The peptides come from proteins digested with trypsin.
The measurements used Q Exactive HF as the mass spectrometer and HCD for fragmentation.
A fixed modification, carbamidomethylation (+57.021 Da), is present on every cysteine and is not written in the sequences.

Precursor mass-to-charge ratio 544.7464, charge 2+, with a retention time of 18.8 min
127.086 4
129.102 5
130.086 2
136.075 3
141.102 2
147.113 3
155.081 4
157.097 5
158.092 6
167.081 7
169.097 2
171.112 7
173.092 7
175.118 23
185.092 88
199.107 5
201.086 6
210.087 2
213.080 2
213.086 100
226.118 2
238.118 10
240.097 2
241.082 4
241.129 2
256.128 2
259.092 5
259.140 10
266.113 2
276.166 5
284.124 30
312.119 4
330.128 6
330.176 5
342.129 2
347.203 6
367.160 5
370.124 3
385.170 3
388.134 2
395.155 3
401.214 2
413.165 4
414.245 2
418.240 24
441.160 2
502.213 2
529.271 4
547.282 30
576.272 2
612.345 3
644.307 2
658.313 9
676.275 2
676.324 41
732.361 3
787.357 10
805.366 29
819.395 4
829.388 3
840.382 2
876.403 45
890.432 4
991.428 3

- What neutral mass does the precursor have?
  The m/z less the proton mass (1.00728), all multiplied by 2, is 1087.478 Da.

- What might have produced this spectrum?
  1. (+26.02)-ADAEEEAATR: 0.85
2. something else: 0.15

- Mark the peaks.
  - 213.086: b2
- 185.092: a2
- 876.403: y8
- 676.324: y6
- 284.124: b3
- 547.282: y5
- 805.366: y7
- 418.240: y4
- 175.118: y1
- 259.140: y2-NH3
- 787.357: y7-H2O
- 658.313: y6-H2O
- 173.092: internal AT
- 347.203: y3
- 330.128: internal AEE
- 201.086: internal AE
- 158.092: y1-NH3
- 330.176: y3-NH3
- 276.166: y2
- 259.092: internal EE
- 529.271: y5-H2O
- 413.165: b4
- 155.081: internal AT-H2O
- 241.082: internal EE-H2O
- 312.119: internal AEE-H2O
- 370.124: internal EEE-H2O
- 991.428: y9
- 385.170: a4
- 395.155: b4-H2O
- 388.134: internal EEE
- 266.113: b3-H2O
- 256.128: a3
- 401.214: y4-NH3